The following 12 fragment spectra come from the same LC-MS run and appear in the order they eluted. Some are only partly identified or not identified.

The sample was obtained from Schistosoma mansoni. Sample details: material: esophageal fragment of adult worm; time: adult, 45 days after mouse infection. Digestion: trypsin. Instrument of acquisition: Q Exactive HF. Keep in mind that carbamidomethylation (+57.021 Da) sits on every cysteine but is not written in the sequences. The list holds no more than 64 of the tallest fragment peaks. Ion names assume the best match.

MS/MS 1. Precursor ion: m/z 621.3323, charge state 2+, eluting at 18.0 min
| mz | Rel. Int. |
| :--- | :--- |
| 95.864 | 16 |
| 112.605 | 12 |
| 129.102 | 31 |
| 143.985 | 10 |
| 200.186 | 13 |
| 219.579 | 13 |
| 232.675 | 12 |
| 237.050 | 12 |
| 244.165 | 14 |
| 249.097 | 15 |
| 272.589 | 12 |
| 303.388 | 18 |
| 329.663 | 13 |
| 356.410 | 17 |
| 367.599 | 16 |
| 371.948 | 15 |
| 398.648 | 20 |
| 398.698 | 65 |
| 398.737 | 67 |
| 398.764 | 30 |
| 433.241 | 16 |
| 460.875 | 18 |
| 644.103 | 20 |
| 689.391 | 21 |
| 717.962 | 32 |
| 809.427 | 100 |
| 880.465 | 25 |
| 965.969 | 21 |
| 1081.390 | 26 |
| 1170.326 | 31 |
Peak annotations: 433.241 [y4], 809.427 [b7], 880.465 [b8], 129.102 [y1-H2O]
Assignment: RPQQAIDASQK (prob. 0.60)

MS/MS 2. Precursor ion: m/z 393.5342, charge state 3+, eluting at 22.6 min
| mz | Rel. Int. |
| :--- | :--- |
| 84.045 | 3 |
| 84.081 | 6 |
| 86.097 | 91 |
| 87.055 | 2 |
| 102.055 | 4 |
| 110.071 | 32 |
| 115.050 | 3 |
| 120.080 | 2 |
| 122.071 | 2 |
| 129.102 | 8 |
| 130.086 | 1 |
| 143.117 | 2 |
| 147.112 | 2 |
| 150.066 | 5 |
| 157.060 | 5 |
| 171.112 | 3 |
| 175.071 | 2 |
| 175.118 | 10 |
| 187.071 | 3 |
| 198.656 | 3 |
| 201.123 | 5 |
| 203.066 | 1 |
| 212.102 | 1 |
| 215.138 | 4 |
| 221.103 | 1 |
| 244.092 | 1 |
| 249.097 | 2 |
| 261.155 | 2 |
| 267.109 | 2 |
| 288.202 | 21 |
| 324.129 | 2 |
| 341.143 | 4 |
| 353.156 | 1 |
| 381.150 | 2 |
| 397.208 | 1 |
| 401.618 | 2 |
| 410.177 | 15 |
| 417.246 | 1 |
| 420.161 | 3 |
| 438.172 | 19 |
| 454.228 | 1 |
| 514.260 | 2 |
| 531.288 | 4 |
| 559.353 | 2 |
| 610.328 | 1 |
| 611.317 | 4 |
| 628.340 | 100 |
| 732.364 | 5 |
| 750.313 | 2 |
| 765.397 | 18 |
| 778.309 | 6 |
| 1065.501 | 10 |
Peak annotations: 175.118 [y1], 288.202 [y2], 417.246 [y3], 531.288 [y4], 628.340 [y5], 765.397 [y6], 1065.501 [y10], 171.112 [b2], 514.260 [y4-NH3], 610.328 [y5-H2O], 611.317 [y5-NH3], 143.117 [a2], 115.050 [int. GG], 187.071 [int. GE], 212.102 [int. PN], 244.092 [int. NE], 249.097 [int. EH-H2O], 267.109 [int. EH], 324.129 [int. GEH], 341.143 [int. PNE], 381.150 [int. GGEH], 454.228 [int. PNEI], 84.045 [E-H2O immonium], 86.097 [L/I immonium], 87.055 [N immonium], 102.055 [E immonium], 110.071 [H immonium]
Assignment: IGGGEHPNEIR (prob. 0.99)

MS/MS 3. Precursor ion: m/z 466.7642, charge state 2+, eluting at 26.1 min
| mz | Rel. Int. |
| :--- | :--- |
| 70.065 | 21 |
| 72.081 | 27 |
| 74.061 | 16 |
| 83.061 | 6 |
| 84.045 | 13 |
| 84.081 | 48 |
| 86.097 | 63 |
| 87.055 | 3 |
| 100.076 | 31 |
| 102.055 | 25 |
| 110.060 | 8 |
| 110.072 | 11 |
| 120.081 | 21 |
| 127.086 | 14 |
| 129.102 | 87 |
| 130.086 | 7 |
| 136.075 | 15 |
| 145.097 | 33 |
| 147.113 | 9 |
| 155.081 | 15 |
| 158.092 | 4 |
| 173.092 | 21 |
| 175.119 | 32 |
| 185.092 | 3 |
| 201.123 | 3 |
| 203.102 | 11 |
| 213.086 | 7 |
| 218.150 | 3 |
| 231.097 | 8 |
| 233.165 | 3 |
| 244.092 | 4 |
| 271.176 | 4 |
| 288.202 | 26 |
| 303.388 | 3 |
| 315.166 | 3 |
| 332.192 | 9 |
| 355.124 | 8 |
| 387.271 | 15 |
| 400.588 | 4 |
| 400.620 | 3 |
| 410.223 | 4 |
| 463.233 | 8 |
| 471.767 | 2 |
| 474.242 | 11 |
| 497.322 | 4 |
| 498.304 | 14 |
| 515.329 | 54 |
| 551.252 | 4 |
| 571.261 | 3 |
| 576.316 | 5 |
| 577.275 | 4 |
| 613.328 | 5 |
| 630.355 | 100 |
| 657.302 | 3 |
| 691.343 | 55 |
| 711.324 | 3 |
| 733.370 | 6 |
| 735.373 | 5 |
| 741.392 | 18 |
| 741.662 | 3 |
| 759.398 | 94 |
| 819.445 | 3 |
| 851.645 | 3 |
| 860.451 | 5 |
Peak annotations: 147.113 [y1], 218.150 [y2], 332.192 [y3], 463.233 [y4], 576.316 [y5], 691.343 [y6], 819.445 [y7], 410.223 [y7 2+], 129.102 [y1-H2O], 130.086 [y1-NH3], 201.123 [y2-NH3], 315.166 [y3-NH3], 84.081 [K-NH3 immonium], 86.097 [L/I immonium], 87.055 [N immonium]
Assignment: LKDIMNAK (prob. 0.99)
Probable co-eluting peptide: ATEDQVLR/2 at m/z 466.24, with 173.092 [b2], 175.119 [y1], 288.202 [y2], 387.271 [y3], 515.329 [y4], 630.355 [y5], 759.398 [y6], 860.451 [y7]

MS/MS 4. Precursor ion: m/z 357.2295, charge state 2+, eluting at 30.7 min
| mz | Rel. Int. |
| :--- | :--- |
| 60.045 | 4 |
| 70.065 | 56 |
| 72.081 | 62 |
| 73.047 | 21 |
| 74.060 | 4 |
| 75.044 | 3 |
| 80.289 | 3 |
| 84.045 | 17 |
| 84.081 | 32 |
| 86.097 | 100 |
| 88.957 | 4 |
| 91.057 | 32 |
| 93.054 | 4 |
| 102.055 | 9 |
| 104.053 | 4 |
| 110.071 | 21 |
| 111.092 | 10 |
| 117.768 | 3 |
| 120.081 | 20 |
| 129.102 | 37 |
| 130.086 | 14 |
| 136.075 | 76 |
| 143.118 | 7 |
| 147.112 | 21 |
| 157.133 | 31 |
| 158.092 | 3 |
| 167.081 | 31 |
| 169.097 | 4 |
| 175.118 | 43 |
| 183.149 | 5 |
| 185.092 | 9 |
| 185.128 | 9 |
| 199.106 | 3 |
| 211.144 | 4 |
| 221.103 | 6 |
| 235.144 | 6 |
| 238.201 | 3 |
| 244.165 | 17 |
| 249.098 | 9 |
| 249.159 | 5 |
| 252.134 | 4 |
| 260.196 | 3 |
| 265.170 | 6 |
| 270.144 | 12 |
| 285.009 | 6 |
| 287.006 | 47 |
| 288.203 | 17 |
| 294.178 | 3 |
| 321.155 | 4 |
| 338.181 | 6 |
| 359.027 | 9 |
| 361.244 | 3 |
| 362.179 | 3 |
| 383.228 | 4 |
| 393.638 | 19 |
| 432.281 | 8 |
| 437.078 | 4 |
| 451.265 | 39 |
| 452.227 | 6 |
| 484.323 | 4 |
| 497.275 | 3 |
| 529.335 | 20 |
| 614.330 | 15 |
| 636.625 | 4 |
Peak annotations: 147.112 [y1], 260.196 [y2], 361.244 [y3], 432.281 [y4], 529.335 [y5], 265.170 [y5 2+], 185.128 [b2], 129.102 [y1-H2O], 130.086 [y1-NH3], 157.133 [a2], 252.134 [int. PAT-H2O], 270.144 [int. PAT], 383.228 [int. LPAT], 70.065 [P immonium], 74.060 [T immonium], 84.081 [K-NH3 immonium], 86.097 [L/I immonium]
Assignment: ALPATLK (prob. 0.99)

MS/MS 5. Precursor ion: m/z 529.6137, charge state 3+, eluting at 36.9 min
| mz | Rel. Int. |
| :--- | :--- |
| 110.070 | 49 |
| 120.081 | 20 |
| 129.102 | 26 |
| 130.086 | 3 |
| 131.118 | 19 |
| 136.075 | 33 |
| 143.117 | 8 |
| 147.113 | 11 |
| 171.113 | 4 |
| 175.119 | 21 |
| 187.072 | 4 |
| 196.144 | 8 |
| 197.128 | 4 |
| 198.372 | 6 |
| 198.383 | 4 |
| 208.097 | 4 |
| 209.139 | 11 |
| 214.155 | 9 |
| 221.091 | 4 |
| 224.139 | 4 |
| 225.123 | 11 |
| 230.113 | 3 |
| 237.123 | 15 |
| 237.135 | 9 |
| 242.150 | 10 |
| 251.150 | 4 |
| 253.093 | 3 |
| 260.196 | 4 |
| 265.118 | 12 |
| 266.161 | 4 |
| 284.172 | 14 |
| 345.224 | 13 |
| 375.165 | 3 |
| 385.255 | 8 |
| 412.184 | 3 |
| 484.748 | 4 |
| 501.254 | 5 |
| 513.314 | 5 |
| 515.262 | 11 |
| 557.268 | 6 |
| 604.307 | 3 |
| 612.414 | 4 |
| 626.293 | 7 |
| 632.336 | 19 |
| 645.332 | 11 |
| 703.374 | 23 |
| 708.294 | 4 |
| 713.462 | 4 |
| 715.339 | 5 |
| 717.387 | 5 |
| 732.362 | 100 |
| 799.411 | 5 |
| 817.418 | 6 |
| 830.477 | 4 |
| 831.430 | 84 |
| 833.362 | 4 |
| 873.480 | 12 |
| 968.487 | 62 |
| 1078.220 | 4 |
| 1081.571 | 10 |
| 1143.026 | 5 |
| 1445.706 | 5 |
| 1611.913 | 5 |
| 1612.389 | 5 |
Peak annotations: 175.119 [y1], 345.224 [y3], 645.332 [y6], 732.362 [y7], 831.430 [y8], 968.487 [y9], 484.748 [y9 2+], 1081.571 [y10], 242.150 [b2], 715.339 [y7-NH3], 224.139 [b2-H2O], 225.123 [b2-NH3], 214.155 [a2], 143.117 [int. AV-CO], 171.113 [int. AV], 187.072 [int. GE], 209.139 [int. HV-CO], 230.113 [int. QT], 237.123 [int. TY-CO], 237.135 [int. HV], 251.150 [int. IH], 265.118 [int. TY], 515.262 [int. TYIH], 110.070 [H immonium], 136.075 [Y immonium]
Assignment: IQTYIHVSNGEAVR (prob. 0.99)

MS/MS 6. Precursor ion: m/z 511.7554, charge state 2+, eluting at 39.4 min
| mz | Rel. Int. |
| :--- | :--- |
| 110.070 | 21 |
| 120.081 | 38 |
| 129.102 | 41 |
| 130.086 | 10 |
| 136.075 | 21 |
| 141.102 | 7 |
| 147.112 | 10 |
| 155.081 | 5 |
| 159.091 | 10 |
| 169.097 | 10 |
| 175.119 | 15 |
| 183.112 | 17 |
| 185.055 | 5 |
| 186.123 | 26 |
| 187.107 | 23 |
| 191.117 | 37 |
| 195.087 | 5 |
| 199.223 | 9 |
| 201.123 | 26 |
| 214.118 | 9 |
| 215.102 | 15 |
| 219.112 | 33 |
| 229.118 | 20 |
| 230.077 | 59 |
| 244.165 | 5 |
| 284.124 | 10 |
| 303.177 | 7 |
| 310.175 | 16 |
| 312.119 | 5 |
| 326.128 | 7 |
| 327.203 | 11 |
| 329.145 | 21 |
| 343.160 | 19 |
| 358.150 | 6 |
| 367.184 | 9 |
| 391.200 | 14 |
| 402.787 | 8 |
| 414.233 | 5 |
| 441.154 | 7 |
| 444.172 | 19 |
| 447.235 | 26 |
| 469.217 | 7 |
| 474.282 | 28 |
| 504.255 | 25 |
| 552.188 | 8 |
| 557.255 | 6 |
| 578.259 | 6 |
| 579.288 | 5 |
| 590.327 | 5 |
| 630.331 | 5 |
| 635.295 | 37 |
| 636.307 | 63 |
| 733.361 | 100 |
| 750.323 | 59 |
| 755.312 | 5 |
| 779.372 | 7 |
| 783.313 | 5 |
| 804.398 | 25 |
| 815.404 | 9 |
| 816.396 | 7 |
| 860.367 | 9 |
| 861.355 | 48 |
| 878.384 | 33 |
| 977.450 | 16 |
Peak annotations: 175.119 [y1], 303.177 [y2], 579.288 [y4], 636.307 [y5], 733.361 [y6], 367.184 [y6 2+], 804.398 [y7], 219.112 [b2], 191.117 [a2], 120.081 [F immonium]
Assignment: AFAPGFEQR (prob. 0.99)
Probable co-eluting peptide: IDNVDVQDMGHYK/3 at m/z 511.90, with 147.112 [y1], 229.118 [b2], 310.175 [y2], 343.160 [b3], 447.235 [y3], 504.255 [y4], 557.255 [b5], 635.295 [y5], 750.323 [y6], 878.384 [y7], 977.450 [y8]

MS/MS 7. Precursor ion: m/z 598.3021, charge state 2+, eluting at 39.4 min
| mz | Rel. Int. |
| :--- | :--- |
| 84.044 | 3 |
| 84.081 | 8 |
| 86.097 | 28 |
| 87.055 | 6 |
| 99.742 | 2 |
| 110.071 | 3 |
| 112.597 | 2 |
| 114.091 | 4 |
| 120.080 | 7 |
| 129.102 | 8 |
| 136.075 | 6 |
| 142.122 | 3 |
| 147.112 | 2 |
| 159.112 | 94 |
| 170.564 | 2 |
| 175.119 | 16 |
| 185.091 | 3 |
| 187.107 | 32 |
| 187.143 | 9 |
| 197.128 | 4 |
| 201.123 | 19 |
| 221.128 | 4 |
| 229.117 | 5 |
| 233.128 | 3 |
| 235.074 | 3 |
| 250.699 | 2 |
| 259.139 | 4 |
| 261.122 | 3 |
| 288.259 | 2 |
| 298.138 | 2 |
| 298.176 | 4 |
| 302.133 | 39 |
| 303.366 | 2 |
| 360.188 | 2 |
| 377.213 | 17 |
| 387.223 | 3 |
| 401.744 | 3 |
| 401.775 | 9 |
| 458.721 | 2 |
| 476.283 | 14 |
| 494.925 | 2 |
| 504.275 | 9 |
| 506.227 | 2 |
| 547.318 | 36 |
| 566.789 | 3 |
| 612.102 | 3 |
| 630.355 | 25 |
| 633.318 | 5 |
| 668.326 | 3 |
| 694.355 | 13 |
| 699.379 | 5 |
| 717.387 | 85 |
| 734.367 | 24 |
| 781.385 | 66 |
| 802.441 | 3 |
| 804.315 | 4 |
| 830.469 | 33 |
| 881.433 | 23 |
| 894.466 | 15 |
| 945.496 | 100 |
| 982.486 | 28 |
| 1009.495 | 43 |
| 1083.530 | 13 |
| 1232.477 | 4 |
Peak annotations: 175.119 [y1], 377.213 [y3], 476.283 [y4], 547.318 [y5], 694.355 [y6], 781.385 [y7], 894.466 [y8], 1009.495 [y9], 187.107 [b2], 302.133 [b3], 259.139 [y2-NH3], 360.188 [y3-NH3], 630.355 [y6-CH4SO], 717.387 [y7-CH4SO], 830.469 [y8-CH4SO], 945.496 [y9-CH4SO], 159.112 [a2], 201.123 [int. LS], 229.117 [int. DL], 235.074 [int. SM(+15.99)], 86.097 [L/I immonium]
Assignment: SVDLSM(+15.99)AVTTR (prob. 0.99)
Probable co-eluting peptide: LTTFTEETVR/2 at m/z 598.81, with 504.275 [y4], 633.318 [y5], 734.367 [y6], 881.433 [y7], 982.486 [y8], 1083.530 [y9]

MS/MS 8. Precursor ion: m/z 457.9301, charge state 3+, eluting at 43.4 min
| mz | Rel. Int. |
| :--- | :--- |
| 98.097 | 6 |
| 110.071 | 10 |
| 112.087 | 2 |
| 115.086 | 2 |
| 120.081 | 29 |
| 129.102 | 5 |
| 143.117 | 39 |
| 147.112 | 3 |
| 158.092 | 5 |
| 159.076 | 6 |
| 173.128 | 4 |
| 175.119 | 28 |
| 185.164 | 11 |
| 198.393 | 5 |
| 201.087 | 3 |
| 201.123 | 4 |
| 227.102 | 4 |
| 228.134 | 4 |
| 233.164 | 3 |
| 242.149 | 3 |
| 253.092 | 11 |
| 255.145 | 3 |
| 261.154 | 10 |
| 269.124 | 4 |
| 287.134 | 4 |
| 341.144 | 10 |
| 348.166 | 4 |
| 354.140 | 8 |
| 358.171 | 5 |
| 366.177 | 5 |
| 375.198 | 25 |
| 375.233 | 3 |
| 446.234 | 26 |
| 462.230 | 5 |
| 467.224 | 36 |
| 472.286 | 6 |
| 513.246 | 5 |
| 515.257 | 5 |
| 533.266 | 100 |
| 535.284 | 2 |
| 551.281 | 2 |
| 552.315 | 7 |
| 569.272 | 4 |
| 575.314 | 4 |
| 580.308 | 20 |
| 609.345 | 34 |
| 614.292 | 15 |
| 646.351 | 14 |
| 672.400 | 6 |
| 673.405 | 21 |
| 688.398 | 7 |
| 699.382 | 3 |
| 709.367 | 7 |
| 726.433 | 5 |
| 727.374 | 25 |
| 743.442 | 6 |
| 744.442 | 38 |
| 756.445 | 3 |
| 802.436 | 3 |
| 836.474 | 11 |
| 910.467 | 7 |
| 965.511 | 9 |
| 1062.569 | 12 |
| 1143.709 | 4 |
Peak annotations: 175.119 [y1], 375.233 [y3], 609.345 [y5], 836.474 [y7], 965.511 [y8], 1062.569 [y9], 580.308 [y10 2+], 158.092 [y1-NH3], 185.164 [a2], 110.071 [H immonium], 112.087 [R-NH3 immonium]
Assignment: VLPPENLPHLSR (prob. 0.98)
Probable co-eluting peptide: LTHDIFISAAER/3 at m/z 458.24, with 375.198 [y3], 446.234 [y4], 467.224 [b4], 533.266 [y5], 646.351 [y6], 727.374 [b6]

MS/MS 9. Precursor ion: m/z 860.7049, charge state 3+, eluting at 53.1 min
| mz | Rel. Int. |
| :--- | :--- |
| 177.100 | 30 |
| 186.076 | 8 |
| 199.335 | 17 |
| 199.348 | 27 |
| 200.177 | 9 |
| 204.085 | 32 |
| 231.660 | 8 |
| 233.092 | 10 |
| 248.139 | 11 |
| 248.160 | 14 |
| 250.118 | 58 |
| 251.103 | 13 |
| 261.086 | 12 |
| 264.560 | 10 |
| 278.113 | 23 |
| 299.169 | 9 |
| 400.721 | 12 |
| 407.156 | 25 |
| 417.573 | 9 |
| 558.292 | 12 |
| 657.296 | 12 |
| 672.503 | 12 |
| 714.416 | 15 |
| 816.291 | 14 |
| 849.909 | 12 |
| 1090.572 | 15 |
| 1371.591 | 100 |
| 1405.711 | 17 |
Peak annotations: 248.160 [y2], 558.292 [y4], 1371.591 [y11], 278.113 [b2], 407.156 [b3], 261.086 [b2-NH3], 250.118 [a2]
Assignment: NYELDEESTKPEEIDDDFYTK (prob. 0.90)

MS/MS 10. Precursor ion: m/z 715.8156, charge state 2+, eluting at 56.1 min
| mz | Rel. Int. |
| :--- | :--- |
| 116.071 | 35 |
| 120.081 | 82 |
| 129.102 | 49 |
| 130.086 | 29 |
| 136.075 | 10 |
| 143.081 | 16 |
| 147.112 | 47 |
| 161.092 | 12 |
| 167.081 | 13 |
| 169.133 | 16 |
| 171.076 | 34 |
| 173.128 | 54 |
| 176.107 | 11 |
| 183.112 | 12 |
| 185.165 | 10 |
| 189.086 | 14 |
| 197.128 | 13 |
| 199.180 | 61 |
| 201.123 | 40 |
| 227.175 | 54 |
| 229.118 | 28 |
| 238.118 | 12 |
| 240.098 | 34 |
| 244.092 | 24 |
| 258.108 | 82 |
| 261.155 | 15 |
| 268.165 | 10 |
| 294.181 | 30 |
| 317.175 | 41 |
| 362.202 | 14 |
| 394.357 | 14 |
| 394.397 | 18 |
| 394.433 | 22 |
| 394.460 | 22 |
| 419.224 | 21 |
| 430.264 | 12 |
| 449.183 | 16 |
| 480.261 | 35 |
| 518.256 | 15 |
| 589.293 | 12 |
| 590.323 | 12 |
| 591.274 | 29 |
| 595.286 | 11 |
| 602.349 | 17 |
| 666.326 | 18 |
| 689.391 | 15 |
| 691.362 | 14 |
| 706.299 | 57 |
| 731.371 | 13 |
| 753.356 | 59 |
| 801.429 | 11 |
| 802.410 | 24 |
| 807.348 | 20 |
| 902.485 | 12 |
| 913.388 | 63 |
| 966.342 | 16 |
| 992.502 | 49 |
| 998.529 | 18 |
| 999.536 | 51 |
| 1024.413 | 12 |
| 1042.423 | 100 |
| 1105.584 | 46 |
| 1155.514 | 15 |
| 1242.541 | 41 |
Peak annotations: 147.112 [y1], 294.181 [y2], 480.261 [y3], 595.286 [y4], 666.326 [y5], 753.356 [y6], 913.388 [y7], 1042.423 [y8], 1155.514 [y9], 1242.541 [y10], 189.086 [b2], 129.102 [y1-H2O], 130.086 [y1-NH3], 1024.413 [y8-H2O], 171.076 [b2-H2O], 258.108 [b3-H2O], 161.092 [a2], 449.183 [int. DWF], 120.081 [F immonium]
Assignment: STSLECSADWFK (prob. 0.99)
Probable co-eluting peptide: DLLM(+15.99)SM(+15.99)GSAAPSAVAAPTSAPVAAAAGGGAEK/4 at m/z 715.60, with 229.118 [b2], 518.256 [y6], 589.293 [y7], 731.371 [y9], 802.410 [y10], 998.529 [y12]

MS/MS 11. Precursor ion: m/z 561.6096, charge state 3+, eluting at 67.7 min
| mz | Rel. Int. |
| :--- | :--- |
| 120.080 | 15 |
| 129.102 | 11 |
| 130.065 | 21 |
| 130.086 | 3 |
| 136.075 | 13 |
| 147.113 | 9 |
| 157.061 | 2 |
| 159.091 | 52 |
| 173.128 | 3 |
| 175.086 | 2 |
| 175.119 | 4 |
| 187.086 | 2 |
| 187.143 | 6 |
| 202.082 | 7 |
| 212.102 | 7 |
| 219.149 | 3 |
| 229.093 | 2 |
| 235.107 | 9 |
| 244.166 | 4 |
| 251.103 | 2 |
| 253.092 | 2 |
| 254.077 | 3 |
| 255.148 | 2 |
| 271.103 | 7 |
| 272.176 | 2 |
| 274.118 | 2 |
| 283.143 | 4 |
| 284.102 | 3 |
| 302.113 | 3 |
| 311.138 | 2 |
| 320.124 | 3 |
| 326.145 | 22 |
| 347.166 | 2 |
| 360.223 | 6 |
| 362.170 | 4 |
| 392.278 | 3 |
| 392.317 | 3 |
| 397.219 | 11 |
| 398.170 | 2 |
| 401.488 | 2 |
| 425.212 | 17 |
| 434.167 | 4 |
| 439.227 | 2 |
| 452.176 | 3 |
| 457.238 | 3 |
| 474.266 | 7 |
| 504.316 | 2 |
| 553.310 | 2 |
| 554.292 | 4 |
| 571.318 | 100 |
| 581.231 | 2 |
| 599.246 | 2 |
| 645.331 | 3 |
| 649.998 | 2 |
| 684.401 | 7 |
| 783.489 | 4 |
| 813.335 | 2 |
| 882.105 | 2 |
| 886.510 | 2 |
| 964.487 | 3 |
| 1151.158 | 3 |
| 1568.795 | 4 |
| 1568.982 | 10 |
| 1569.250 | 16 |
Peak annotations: 147.113 [y1], 360.223 [y3], 474.266 [y4], 571.318 [y5], 684.401 [y6], 202.082 [b2], 452.176 [b4], 599.246 [b5], 813.335 [b7], 129.102 [y1-H2O], 130.086 [y1-NH3], 457.238 [y4-NH3], 554.292 [y5-NH3], 271.103 [b3-H2O], 434.167 [b4-H2O], 581.231 [b5-H2O], 212.102 [int. PN], 229.093 [int. NN], 251.103 [int. SY], 274.118 [int. DW-CO], 283.143 [int. YF-CO], 302.113 [int. DW], 311.138 [int. YF], 326.145 [int. PNN], 362.170 [int. FVD], 398.170 [int. SYF], 425.212 [int. PNNV], 439.227 [int. IPNN], 120.080 [F immonium], 136.075 [Y immonium], 159.091 [W immonium]
Assignment: NSSYFVDWIPNNVK (prob. 0.99)

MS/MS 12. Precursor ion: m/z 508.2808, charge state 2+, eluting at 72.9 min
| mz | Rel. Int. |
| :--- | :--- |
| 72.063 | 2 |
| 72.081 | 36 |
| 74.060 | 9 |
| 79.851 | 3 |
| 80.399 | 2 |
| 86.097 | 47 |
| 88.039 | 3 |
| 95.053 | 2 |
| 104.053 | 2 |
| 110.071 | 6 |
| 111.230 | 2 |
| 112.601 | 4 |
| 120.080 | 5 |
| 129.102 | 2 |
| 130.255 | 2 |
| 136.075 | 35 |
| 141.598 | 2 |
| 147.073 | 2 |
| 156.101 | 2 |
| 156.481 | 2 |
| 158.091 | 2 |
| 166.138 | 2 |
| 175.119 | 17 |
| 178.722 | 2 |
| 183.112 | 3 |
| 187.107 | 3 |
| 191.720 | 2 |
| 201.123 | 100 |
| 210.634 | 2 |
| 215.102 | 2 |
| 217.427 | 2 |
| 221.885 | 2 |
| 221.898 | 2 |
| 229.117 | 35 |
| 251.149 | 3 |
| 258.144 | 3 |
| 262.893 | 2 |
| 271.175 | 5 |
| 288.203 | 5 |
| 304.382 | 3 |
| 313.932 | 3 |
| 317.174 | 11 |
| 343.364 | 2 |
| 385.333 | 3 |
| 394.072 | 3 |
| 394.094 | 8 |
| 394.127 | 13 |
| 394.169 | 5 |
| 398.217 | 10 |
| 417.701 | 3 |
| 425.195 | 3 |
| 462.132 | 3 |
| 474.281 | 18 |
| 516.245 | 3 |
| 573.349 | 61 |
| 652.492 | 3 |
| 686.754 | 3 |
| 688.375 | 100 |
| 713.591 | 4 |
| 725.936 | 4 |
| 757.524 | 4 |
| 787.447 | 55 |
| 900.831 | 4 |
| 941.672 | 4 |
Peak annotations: 175.119 [y1], 288.203 [y2], 474.281 [y3], 573.349 [y4], 688.375 [y5], 787.447 [y6], 229.117 [b2], 158.091 [y1-NH3], 271.175 [y2-NH3], 88.039 [a1], 201.123 [a2], 187.107 [int. VD-CO], 215.102 [int. VD], 72.081 [V immonium], 86.097 [L/I immonium]
Assignment: DLVDVWLR (prob. 0.99)